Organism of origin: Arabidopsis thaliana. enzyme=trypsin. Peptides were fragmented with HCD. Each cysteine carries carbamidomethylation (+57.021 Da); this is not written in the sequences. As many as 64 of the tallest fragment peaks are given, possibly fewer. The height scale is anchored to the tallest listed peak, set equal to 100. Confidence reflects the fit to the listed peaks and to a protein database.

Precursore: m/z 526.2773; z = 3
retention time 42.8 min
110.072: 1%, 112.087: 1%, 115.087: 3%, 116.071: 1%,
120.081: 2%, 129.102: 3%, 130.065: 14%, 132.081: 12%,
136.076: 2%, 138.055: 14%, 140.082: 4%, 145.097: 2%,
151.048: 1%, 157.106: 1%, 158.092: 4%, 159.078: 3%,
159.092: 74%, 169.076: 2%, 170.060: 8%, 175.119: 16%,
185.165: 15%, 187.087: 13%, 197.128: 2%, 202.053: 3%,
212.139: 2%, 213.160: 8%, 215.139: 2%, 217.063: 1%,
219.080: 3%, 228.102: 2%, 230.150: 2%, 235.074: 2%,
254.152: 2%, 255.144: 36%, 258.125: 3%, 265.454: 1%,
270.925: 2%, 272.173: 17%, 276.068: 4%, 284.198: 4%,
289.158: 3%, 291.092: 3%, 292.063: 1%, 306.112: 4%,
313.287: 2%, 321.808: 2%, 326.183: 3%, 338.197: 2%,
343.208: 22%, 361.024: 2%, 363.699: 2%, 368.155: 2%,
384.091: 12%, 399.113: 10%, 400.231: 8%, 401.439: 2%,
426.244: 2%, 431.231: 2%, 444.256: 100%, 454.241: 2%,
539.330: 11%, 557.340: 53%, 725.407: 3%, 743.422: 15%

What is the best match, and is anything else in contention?
IVAM(ox)SSSAAWLTAPR (secure, 99%)

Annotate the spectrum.
175.12 y1, 272.17 y2, 343.21 y3, 444.26 y4, 557.34 y5, 743.42 y6, 213.16 b2, 284.20 b3, 431.23 b4, 157.11 y1-H2O, 158.09 y1-NH3, 255.14 y2-NH3, 326.18 y3-NH3, 426.24 y4-H2O, 539.33 y5-H2O, 725.41 y6-H2O, 363.70 y6-NH3++, 185.17 a2, 197.13 internal LT-H2O, 215.14 internal LT, 217.06 internal M(ox)S-H2O, 219.08 internal AM(ox), 235.07 internal M(ox)S, 258.13 internal AW, 306.11 internal AM(ox)S, 112.09 imm R-NH3, 159.09 imm W

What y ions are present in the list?
y1, y2, y3, y4, y5 and y6.